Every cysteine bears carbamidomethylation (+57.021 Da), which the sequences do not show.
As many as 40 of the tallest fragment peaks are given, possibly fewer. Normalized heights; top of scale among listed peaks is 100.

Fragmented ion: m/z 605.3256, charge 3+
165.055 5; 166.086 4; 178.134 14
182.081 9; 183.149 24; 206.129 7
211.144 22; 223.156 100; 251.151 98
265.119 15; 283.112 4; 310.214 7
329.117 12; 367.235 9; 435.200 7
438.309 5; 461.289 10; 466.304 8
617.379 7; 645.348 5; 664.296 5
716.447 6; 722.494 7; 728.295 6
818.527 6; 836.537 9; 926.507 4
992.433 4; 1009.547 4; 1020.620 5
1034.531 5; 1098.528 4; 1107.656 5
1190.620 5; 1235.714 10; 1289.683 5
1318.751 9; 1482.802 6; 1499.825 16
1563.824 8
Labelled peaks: 182.081 -> y1; 329.117 -> y2; 728.295 -> y6; 1098.528 -> y9; 1563.824 -> y14; 251.151 -> b2; 461.289 -> b4; 617.379 -> b6; 716.447 -> b7; 265.119 -> y2-64; 664.296 -> y6-64; 1034.531 -> y9-64; 1190.620 -> y11-64; 1289.683 -> y12-64; 1499.825 -> y14-64; 223.156 -> a2; 183.149 -> int. LP-28; 211.144 -> int. LP; 310.214 -> int. PIV; 367.235 -> int. PIVG; 466.304 -> int. PIVGV
Best candidate: HLPIVGVKKNPSSQM[Oxidation]Y
Estimated confidence: very likely, 90%
Mods: oxidation on M15
Elemental formula: C81H132N22O23S
Matched intensity: 76%
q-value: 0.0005
Protein's organism: Caenorhabditis elegans

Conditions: The specimen is from Caenorhabditis elegans. Experimental condition: strain: syp-4::ha(ie29); gfp::cosa-1(meIs8); genotype: HA-tagged SYP-4, GFP-tagged COSA-1; material: meiotic nuclei from germline; time: young adult (48 hours after L1); medium: peptone-enriched nematode growth medium with E. coli OP50; treatment: bait: anti-HA antibody (SYP-4::HA); extract: anti-HA immunoprecipitation, in-gel digestion. enzyme=chymotrypsin.